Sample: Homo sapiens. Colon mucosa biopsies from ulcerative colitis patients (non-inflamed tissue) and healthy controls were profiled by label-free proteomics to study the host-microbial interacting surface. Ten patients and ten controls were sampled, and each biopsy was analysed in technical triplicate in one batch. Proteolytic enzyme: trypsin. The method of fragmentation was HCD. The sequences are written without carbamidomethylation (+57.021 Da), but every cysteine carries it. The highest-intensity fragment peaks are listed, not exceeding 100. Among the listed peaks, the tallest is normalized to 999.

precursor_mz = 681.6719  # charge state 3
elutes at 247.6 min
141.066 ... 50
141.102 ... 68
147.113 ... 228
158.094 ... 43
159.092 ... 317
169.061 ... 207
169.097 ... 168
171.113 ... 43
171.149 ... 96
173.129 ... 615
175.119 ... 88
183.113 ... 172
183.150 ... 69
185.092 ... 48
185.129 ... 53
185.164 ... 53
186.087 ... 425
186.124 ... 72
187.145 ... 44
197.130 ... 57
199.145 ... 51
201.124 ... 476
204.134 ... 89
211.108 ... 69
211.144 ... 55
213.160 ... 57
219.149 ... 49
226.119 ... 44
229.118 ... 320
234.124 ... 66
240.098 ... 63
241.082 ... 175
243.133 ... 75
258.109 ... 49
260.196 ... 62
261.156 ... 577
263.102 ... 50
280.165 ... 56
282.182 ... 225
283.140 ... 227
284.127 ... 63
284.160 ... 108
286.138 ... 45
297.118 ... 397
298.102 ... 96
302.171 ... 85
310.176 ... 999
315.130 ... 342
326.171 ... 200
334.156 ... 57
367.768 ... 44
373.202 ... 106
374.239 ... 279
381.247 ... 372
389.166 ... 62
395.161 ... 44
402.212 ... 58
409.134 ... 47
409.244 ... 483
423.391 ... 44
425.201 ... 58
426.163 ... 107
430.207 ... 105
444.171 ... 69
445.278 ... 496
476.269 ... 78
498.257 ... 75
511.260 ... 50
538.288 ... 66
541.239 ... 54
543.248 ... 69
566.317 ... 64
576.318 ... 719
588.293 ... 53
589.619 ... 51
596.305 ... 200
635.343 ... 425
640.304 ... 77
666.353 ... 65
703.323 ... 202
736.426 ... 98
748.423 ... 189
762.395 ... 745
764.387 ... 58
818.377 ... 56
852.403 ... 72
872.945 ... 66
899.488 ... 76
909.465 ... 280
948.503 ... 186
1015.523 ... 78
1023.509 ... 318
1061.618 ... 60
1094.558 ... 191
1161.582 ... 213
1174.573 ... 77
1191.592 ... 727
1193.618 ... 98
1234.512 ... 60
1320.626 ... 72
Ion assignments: y1 +K 147.113; y2 +G 204.134; y3 +G 261.156; y4 +L 374.239; y5 +A 445.278; y6 +M 576.318; y7 +W 762.395; y8 +F 909.465; y9 +N 1023.509; y10 +A 1094.558; y11 +P 1191.592; y11 2+ 596.305; b2 +[Gln->pyro-Glu]-QV 211.108; b3 +V 310.176; b4 +V 409.244; b5 +E 538.288; b8 +GQE 852.403; y2-H2O 186.124; y11-NH3 1174.573; a2 183.113; a3 282.182; a4 381.247; int. PA-CO 141.102; int. GQ-CO 158.094; int. PA 169.097; int. LG 171.113; int. VV-CO 171.149; int. AL 185.129; int. GQ 186.087; int. VV 199.145; int. VE-CO 201.124; int. VE 229.118; int. QE-H2O 240.098; int. QE 258.109; int. PAN 283.140; int. VEG 286.138; int. EGQ-H2O 297.118; int. EGQ 315.130; int. FW 334.156; int. WMA 389.166; int. PANF 430.207; int. EGQE 444.171; Imm-W 159.092
Top candidate: [Gln->pyro-Glu]-QVVVEGQEPANFWMALGGK
Assignment confidence: 99%
Other contenders: none
Mods: cyclisation to pyroglutamate on the N-terminus; Molecular formula: C93H139N23O27S; Calculated mass: 2041.9931 Da; Precursor mass error: +0.4 ppm; Protein's organism: Homo sapiens; Stretches of unproven order: Q1-V2, G6-E8